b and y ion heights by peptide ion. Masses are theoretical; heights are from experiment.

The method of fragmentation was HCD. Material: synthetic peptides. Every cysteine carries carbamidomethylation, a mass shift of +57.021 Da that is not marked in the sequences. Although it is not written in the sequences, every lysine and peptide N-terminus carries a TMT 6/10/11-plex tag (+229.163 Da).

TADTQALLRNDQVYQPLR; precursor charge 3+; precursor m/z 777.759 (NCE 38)
175.119 100 y1+
331.218 25 b1+
385.256 45 y3+
402.255 10 b2+
513.314 15 y4+
517.282 85 b3+
600.351 20 b9++
618.330 15 b4+
657.372 5 b10++
676.378 25 y5+
714.886 100 b11++
746.388 30 b5+
775.446 15 y6+
778.915 55 b12++
817.425 50 b6+
828.449 50 b13++
857.473 5 y14++
903.505 65 y7+
907.997 75 y15++
909.981 30 b14++
930.509 25 b7+
965.511 10 y16++
974.010 40 b15++
1001.029 15 y17++
1018.532 15 y8+
1043.593 10 b8+
1079.079 20 b17++
1132.575 20 y9+

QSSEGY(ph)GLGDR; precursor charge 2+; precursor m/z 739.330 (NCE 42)
175.119 100 y1+
290.146 10 y2+
347.167 16 y3+
358.229 44 b1+
445.261 16 b2+
460.251 8 y4+
517.273 12 y5+
532.293 16 b3+
661.335 23 b4+
718.357 26 b5+
817.324 23 y7+
946.367 4 y8+
1018.408 22 b7+
1120.431 15 y10+
1303.541 10 b10+

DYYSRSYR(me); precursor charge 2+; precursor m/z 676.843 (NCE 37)
189.135 26 y1+
341.685 1 y5++
345.197 39 b1+
352.198 3 y2+
423.217 2 y6++
439.230 6 y3+
457.732 4 b5++
504.749 100 y7++
508.260 15 b2+
582.780 11 b7++
595.331 2 y4+
671.324 15 b3+
682.363 2 y5+
758.356 8 b4+
845.426 2 y6+
914.457 1 b5+
1001.489 1 b6+
1008.490 8 y7+
1164.552 6 b7+

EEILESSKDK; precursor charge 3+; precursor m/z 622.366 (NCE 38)
359.213 38 b1+
376.276 100 y1+
424.784 6 y3++
468.300 13 y4++
488.255 64 b2+
491.303 18 y2+
511.816 63 y5++
576.337 30 y6++
601.339 43 b3+
632.879 38 y7++
687.898 13 b8++
689.421 38 y8++
714.424 25 b4+
745.411 77 b9++
753.943 41 y9++
843.466 29 b5+
848.561 4 y3+
930.498 6 b6+
935.593 5 y4+
1017.530 4 b7+
1022.625 9 y5+
1151.667 4 y6+
1264.751 3 y7+

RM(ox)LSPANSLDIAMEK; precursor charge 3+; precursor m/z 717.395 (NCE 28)
318.683 4 y3++
367.215 2 b4++
376.276 25 y1+
451.260 4 b6++
505.318 31 y2+
508.281 6 b7++
551.797 15 b8++
608.339 23 b9++
636.359 44 y3+
665.853 100 b10++
707.396 60 y4+
709.382 6 y11++
722.395 42 b11++
733.423 2 b4+
757.914 37 b12++
820.480 17 y5+
823.434 6 b13++
887.955 4 b14++
935.507 12 y6+

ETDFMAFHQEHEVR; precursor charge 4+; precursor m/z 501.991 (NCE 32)
175.119 7 y1+
270.648 2 y4++
274.187 17 y2+
312.155 4 y7+++
359.213 6 b1+
361.177 4 y8+++
384.856 4 y9+++
399.199 2 y6++
403.230 6 y3+
428.536 3 y10+++
460.260 10 b2+
467.728 53 y7++
540.289 12 y4+
541.262 25 y8++
575.287 100 b3+
576.781 50 y9++
642.301 23 y10++
669.331 16 y5+
715.835 4 y11++
722.356 56 b4+
733.335 1 b10++
797.390 32 y6+
853.396 9 b5+
924.433 4 b6+
934.449 9 y7+
1081.517 2 y8+

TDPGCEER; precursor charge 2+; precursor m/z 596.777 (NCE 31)
175.119 10 y1+
304.162 15 y2+
331.218 3 b1+
446.245 94 b2+
600.319 1 b4+
747.309 100 y6+
760.350 4 b5+
862.336 1 y7+
889.392 14 b6+
1018.435 7 b7+

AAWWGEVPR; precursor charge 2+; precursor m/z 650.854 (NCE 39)
175.119 35 y1+
272.172 54 y2+
301.207 56 b1+
371.240 60 y3+
372.244 72 b2+
500.283 3 y4+
557.304 22 y5+
558.324 59 b3+
743.383 24 y6+
744.403 30 b4+
801.424 34 b5+
929.463 22 y7+
930.467 100 b6+
1000.500 33 y8+
1029.536 21 b7+

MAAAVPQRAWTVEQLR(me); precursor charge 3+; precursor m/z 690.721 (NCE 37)
189.135 92 y1+
302.219 7 y2+
361.211 34 b1+
430.277 23 y3+
432.248 20 b2+
503.285 33 b3+
527.805 30 b8++
559.320 9 y4+
574.322 95 b4+
586.830 6 y9++
656.363 11 b10++
673.390 100 b5+
699.386 21 y11++
706.887 28 b11++
748.920 7 y12++
756.421 12 b12++
759.436 23 y6+
784.439 14 y13++
819.957 13 y14++
820.943 57 b13++
855.476 35 y15++
884.972 43 b14++
898.502 4 b7+
941.514 16 b15++
945.515 22 y7+
1016.552 29 y8+

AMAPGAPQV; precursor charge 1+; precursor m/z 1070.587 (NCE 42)
246.145 7 y2+
301.207 100 b1+
343.198 22 y3+
414.235 1 y4+
432.248 98 b2+
503.285 46 b3+
568.309 1 y6+
600.338 5 b4+
657.359 18 b5+
728.396 3 b6+